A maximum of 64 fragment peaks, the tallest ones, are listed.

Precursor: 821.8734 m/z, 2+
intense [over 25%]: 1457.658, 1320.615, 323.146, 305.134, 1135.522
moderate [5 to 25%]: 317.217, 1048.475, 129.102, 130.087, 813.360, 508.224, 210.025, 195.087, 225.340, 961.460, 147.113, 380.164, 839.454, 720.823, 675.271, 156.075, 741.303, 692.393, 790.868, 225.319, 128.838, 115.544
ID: GQHGQSSGEENTNGLK, 99%
Modifications: none
Calculated monoisotopic mass: 1641.7343 Da
Intensity explained: 82%
Cleavages seen: 8 of 15
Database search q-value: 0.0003
Species: Saccharomyces cerevisiae
Observed mass: 1641.732 Da
Assignments: [(147.113, "y1"), (317.217, "y3"), (961.460, "y9"), (1048.475, "y10"), (1135.522, "y11"), (1320.615, "y13"), (1457.658, "y14"), (323.146, "b3"), (380.164, "b4"), (508.224, "b5"), (129.102, "y1-H2O"), (130.087, "y1-NH3"), (720.823, "y14-NH3++"), (305.134, "b3-H2O"), (813.360, "precursor-NH3++"), (195.087, "int. HG")]

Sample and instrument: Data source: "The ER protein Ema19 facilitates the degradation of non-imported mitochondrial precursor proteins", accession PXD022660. Species listed for the study: Chlamydomonas reinhardtii and Saccharomyces cerevisiae. The sample: material: cell lysate; medium: full medium with 2% glucose; extract: GFP-Trap co-immunoprecipitation, on-bead tryptic digest. The proteins underwent trypsin digestion. Instrument for these spectra: Q Exactive HF. The peak lists were processed by MaxQuant, which moves fragments of known charge to their 1+ m/z.